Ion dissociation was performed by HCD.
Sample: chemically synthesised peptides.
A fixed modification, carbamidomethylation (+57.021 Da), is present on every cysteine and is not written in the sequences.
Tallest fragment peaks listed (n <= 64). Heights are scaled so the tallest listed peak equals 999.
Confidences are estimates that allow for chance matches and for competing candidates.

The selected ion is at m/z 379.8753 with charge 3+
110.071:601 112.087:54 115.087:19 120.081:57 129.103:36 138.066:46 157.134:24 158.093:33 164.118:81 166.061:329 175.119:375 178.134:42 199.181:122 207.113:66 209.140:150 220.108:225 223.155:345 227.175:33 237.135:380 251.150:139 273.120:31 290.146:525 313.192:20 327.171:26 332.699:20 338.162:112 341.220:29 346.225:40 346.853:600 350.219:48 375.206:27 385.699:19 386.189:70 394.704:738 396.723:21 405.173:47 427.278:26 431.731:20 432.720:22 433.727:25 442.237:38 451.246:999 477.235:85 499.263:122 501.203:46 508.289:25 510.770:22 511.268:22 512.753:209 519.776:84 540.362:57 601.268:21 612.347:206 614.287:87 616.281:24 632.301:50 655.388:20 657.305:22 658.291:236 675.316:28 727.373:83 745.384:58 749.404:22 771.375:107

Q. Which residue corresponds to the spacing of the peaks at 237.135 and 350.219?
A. The step is 113.084; leucine or isoleucine (L/I) has residue mass 113.084 and matches it.

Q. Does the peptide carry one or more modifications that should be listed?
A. None to report.

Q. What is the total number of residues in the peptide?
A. Number of residues: 10.

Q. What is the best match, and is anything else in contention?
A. VHILGGRDDR (0.99)

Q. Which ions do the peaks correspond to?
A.
110.071,imm H
112.087,imm R-NH3
158.093,y1-NH3
175.119,y1
199.181,int IL-CO
209.140,a2
223.155,int HI-CO
227.175,int IL
237.135,b2
251.150,int HI
273.120,y2-NH3
290.146,y2
338.162,y6^2+
341.220,int ILGG
346.853,y9^3+
350.219,b3
385.699,y7-H2O^2+
386.189,y7-NH3^2+
394.704,y7^2+
405.173,y3
442.237,y8-H2O^2+
451.246,y8^2+
510.770,y9-H2O^2+
511.268,y9-NH3^2+
519.776,y9^2+
601.268,y5-NH3
657.305,y6-H2O
658.291,y6-NH3
675.316,y6
771.375,y7-NH3